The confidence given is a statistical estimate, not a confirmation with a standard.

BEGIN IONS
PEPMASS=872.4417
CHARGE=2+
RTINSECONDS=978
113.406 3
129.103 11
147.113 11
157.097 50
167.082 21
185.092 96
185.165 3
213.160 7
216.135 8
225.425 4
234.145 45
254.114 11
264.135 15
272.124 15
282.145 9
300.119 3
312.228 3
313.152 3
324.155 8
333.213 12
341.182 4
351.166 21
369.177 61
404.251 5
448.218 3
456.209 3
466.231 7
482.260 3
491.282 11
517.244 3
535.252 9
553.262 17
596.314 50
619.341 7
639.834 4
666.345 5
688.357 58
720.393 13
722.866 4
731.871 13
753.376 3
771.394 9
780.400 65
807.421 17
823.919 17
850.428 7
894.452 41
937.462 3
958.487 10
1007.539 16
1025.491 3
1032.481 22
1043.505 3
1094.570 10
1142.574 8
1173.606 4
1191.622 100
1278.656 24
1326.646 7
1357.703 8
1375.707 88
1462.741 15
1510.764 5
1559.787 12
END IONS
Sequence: PSPSPSPSLSSTQSAVSK, confident
Elemental formula: C73H122N20O29
Precursor error: +0.1 ppm
Share of listed intensity explained: 91%
Cleavages seen: 17 of 17
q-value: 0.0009
Protein's organism: Mus musculus
Ions assigned: y12 = 1191.622, b2 = 185.092, y14 = 1375.707, y16^2 = 780.400, b4 = 369.177, y14^2 = 688.357, y12^2 = 596.314, a2 = 157.097, y2 = 234.145, y9 = 894.452, y13 = 1278.656, b2-18 = 167.082, b4-18 = 351.166, y17^2 = 823.919, y8 = 807.421, b6 = 553.262, y10 = 1007.539, internal-SPS = 272.124, b3-18 = 264.135, y15 = 1462.741, y7 = 720.393, y15^2 = 731.871, y3 = 333.213, y16 = 1559.787, y5 = 491.282, internal-SPS-18 = 254.114, y1 = 147.113, y1-18 = 129.103, y11 = 1094.570, b3 = 282.145, y16-18^2 = 771.394, b6-18 = 535.252, y2-18 = 216.135, y14-18 = 1357.703, y6 = 619.341, b9 = 850.428, b5 = 466.231, y4 = 404.251, a4 = 341.182, y13^2 = 639.834, y15-18^2 = 722.866, y12-18 = 1173.606, b5-18 = 448.218, internal-PSPSL = 482.260, b10 = 937.462

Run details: Sample organism: Mus musculus. Sample conditions: strain: NIH3T3; material: cell lysate; extract: biotinylated 20(S)-hydroxycholesterol probe pulldown. Digested with trypsin. Fragment ions were generated by HCD.